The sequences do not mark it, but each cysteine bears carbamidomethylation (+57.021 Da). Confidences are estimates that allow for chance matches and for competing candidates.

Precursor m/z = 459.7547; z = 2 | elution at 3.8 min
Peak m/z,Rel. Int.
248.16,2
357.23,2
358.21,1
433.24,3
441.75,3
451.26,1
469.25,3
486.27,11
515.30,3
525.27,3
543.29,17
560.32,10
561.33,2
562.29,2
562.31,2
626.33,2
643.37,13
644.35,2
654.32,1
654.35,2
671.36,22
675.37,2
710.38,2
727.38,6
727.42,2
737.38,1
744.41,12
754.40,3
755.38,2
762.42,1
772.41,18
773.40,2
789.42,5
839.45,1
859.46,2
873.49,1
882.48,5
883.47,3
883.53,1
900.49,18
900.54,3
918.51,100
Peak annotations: 248.16 [y2], 357.23 [b3], 358.21 [y3-H2O], 433.24 [y4], 469.25 [b4-NH3], 486.27 [b4], 515.30 [a5], 525.27 [b5-H2O], 543.29 [b5], 562.29 [y5], 654.32 [b6-NH3], 671.36 [b6], 675.37 [y6], 744.41 [y7-H2O], 754.40 [b7-H2O], 755.38 [b7-NH3], 762.42 [y7], 772.41 [b7], 918.51 [precursor]
Top hit: RSIEGQTK
P(correct): 0.98
Runners-up: none in contention
Modifications: none
Chemical formula: C37H67N13O14
Precursor error: +2.0 ppm
Intensity explained: 70%
Bond coverage: 7 of 7
Source protein: PHD finger protein ALFIN-LIKE 1 (AL1, Q9FFF5)
Position in protein: 159-166
Neutral mass: 917.495 Da
Order not shown by the fragments: none

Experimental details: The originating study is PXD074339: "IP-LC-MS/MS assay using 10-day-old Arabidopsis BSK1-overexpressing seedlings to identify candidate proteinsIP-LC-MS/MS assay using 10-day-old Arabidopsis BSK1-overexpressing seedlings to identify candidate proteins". This sample is of Arabidopsis thaliana origin. Sample details: material: seedlings; time: 10 days; extract: anti-GFP immunoprecipitation. Proteins were digested with trypsin. Mass spectrometer: timsTOF Pro. Fragmentation method: CID.